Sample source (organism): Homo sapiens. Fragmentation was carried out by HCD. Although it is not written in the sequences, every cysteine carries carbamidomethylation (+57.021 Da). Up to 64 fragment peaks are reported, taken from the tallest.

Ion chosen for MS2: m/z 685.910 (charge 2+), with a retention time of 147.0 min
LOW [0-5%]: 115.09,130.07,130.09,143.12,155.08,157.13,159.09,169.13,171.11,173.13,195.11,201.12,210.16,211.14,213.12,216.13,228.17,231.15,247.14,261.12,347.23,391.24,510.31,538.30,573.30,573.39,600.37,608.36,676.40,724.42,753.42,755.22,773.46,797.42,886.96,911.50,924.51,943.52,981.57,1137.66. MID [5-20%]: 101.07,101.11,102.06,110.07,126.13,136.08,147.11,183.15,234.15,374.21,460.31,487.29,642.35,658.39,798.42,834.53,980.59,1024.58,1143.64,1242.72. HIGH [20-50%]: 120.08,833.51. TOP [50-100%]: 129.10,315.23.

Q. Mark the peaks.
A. 147.11 = y1 | 234.15 = y2 | 347.23 = y3 | 460.31 = y4 | 573.39 = y5 | 833.51 = y7 | 980.59 = y8 | 1143.64 = y9 | 1242.72 = y10 | 228.17 = b2 | 391.24 = b3 | 538.30 = b4 | 798.42 = b6 | 911.50 = b7 | 1024.58 = b8 | 1137.66 = b9 | 129.10 = y1-H2O | 130.09 = y1-NH3 | 216.13 = y2-H2O | 210.16 = b2-H2O | 211.14 = b2-NH3 | 374.21 = b3-NH3 | 101.11 = a1 | 510.31 = a4 | 487.29 = int PYLL | 120.08 = immonium F | 136.08 = immonium Y

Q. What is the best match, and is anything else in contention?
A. KVYFPYLLISK [firm, 99%]